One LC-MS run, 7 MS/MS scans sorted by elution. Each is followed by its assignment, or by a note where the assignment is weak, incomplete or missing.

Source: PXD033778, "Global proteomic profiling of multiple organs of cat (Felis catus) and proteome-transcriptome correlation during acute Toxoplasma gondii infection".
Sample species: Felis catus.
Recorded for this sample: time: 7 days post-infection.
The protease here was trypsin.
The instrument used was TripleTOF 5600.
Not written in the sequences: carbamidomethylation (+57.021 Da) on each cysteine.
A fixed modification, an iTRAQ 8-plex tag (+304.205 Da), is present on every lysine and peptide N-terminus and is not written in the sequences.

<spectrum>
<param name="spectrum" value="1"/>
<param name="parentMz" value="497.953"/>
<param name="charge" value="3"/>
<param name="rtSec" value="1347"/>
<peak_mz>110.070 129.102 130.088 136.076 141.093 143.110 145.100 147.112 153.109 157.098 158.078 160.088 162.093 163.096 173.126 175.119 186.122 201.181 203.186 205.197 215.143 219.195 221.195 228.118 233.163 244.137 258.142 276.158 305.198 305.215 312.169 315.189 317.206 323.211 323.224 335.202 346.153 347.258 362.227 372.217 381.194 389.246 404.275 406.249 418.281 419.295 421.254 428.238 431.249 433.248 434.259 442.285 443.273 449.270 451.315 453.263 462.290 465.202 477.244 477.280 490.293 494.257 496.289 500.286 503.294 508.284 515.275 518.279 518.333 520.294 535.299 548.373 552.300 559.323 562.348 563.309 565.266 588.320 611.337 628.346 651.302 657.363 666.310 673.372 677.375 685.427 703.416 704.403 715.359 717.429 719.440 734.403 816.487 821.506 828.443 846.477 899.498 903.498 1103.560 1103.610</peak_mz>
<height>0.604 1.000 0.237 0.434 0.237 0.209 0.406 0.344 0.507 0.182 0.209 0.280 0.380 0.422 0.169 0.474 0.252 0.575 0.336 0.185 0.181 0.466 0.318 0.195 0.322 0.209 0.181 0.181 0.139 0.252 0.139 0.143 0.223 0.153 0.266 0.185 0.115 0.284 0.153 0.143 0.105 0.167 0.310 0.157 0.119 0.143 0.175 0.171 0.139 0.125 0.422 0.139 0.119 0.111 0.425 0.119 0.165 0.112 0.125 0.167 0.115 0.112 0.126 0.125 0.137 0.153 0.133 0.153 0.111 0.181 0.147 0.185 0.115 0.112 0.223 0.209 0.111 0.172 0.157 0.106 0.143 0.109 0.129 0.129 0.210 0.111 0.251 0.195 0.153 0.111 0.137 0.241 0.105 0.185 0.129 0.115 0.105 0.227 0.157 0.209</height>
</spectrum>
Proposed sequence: no peptide assigned

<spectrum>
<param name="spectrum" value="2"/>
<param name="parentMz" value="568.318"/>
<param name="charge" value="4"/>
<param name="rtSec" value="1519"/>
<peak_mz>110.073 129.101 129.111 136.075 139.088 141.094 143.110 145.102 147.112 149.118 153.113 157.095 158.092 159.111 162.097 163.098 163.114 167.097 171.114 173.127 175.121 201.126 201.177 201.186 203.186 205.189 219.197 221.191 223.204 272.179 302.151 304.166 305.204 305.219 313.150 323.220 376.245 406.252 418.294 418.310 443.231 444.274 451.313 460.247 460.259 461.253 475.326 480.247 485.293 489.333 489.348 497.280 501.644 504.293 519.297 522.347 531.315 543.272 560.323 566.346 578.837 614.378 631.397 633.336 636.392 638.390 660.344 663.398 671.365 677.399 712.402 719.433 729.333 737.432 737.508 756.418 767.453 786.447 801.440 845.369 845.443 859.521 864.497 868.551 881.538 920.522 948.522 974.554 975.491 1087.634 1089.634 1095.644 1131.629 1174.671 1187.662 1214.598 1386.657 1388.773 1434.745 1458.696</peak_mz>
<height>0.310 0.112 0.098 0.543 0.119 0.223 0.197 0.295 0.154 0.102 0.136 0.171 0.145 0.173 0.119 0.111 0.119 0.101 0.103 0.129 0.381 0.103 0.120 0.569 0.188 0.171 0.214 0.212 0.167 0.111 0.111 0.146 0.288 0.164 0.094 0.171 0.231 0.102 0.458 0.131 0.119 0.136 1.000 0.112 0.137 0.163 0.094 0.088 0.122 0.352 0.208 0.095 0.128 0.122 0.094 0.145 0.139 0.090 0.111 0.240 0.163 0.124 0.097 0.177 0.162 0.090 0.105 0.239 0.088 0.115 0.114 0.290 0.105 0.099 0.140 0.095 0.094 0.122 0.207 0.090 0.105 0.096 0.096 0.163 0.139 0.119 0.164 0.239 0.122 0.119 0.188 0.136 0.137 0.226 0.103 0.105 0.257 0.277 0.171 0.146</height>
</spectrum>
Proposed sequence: LAFTVDDNPTKPTSR
Match confidence: leaning
Interpreted peaks:
| m/z | ion |
|---|---|
| 158.092 | y1-NH3 |
| 175.121 | y1 |
| 418.294 | b1 |
| 443.231 | y4-NH3 |
| 460.247 | y4 |
| 489.333 | b2 |
| 636.392 | b3 |
| 719.433 | b4-H2O |
| 1187.662 | y8-NH3 |
| 1434.745 | y10 |

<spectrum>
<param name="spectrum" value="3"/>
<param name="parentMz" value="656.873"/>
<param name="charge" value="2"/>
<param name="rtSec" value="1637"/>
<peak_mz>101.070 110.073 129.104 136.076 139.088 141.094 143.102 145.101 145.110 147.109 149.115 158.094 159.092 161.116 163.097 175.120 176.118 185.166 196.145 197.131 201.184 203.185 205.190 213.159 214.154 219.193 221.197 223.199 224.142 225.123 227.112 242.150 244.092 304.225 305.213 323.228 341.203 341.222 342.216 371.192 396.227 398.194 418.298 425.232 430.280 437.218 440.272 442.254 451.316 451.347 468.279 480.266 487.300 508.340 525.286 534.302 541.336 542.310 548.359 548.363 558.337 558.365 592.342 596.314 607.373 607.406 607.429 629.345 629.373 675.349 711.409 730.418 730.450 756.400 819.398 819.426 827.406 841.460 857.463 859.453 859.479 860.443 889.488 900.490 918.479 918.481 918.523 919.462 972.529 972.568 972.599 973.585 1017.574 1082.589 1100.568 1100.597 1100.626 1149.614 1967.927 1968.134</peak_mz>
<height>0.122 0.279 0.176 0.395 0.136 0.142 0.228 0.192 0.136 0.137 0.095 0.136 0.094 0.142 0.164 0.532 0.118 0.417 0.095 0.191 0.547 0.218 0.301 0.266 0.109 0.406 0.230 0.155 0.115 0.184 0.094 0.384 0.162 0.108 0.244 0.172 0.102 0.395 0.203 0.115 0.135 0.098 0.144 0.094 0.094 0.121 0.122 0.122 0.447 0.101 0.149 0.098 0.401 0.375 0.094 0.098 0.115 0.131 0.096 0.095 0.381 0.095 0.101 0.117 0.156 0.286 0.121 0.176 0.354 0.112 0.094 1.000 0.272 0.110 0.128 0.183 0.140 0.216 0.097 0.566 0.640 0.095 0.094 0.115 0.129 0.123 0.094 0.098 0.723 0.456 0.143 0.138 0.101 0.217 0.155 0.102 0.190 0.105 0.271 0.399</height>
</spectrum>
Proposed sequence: not identified

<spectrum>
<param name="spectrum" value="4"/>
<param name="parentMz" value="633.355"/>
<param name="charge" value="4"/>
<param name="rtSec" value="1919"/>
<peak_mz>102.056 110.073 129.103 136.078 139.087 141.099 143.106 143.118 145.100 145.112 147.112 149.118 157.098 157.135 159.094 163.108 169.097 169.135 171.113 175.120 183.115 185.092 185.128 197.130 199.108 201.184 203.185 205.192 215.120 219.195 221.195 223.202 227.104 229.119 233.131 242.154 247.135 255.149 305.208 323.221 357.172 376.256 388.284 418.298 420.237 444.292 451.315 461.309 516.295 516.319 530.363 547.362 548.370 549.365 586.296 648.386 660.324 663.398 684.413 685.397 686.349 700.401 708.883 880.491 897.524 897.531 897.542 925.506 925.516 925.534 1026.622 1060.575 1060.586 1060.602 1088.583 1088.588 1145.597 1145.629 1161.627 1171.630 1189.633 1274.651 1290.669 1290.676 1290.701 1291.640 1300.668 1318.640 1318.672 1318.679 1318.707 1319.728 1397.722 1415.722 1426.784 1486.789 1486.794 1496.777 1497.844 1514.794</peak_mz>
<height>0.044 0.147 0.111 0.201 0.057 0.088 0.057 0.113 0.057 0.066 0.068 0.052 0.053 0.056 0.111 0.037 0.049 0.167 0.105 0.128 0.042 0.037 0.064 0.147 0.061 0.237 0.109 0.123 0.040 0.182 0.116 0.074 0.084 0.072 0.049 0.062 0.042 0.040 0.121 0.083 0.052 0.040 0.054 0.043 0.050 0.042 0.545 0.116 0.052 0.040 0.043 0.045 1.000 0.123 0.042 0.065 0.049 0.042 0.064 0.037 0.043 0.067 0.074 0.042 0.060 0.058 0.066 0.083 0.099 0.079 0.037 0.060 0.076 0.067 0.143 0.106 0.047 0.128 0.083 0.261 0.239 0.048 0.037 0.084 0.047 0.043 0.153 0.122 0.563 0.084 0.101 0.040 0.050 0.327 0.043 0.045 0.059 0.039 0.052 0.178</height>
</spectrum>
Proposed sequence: none found

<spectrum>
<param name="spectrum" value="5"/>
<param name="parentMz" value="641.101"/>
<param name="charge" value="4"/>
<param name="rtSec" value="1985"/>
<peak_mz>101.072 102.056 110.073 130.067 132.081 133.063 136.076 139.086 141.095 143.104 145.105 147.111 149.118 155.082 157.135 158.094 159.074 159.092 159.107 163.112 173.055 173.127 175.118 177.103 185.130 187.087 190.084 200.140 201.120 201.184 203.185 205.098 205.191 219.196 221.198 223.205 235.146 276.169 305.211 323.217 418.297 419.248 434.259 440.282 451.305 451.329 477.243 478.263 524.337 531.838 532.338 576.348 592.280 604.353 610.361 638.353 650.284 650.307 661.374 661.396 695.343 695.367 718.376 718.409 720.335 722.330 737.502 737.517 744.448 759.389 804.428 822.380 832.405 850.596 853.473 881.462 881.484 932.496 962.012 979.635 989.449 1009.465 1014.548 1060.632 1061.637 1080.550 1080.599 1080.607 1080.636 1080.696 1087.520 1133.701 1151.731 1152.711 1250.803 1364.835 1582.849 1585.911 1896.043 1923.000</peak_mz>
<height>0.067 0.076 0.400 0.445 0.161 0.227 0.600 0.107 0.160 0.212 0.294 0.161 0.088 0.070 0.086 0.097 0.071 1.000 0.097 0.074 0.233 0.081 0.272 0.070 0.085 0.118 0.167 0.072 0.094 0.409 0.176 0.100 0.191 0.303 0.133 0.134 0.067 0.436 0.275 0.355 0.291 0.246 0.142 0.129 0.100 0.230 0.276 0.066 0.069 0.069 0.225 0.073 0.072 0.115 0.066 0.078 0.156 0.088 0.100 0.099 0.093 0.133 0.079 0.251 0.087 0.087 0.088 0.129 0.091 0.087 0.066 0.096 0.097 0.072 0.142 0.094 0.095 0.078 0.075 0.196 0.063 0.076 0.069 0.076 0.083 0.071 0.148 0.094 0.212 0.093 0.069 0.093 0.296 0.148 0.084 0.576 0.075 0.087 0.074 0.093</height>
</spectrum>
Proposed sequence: no reliable match

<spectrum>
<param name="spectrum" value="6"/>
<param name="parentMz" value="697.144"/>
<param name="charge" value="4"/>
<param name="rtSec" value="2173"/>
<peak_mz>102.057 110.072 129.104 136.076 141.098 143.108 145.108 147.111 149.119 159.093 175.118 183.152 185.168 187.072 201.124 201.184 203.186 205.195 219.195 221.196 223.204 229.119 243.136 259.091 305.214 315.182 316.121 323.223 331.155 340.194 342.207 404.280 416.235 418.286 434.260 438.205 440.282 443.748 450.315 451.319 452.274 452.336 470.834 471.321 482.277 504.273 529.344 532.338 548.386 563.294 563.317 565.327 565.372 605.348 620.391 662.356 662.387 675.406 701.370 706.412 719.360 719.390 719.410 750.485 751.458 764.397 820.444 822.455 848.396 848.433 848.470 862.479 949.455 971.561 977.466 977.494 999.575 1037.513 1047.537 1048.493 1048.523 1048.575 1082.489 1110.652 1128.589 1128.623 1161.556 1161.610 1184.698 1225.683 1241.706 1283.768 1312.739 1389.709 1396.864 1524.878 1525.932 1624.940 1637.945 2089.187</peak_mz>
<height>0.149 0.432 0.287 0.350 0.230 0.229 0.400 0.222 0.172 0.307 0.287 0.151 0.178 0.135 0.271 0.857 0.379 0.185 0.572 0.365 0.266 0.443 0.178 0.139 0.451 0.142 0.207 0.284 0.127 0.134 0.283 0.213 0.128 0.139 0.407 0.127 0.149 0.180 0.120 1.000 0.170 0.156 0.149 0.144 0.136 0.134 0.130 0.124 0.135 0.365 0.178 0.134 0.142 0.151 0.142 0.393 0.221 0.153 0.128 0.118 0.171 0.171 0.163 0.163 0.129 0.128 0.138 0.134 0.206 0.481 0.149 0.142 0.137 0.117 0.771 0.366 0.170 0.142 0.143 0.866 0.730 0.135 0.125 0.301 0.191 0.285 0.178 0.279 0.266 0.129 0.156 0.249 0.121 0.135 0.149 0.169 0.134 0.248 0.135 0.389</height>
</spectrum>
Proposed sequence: no reliable match

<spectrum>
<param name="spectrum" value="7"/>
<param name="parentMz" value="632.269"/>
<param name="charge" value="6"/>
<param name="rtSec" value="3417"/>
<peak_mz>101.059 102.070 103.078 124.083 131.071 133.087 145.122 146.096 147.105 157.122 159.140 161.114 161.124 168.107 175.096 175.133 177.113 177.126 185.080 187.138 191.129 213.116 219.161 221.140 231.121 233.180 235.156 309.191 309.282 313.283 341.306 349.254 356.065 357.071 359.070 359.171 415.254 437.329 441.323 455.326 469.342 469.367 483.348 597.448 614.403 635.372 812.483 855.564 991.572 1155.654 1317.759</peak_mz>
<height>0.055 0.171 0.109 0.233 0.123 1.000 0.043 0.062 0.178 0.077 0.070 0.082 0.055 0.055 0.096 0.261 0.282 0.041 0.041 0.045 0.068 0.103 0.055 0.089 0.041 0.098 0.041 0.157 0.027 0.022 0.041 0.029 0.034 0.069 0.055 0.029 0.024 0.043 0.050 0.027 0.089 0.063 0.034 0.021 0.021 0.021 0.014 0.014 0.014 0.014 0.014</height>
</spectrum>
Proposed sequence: no reliable match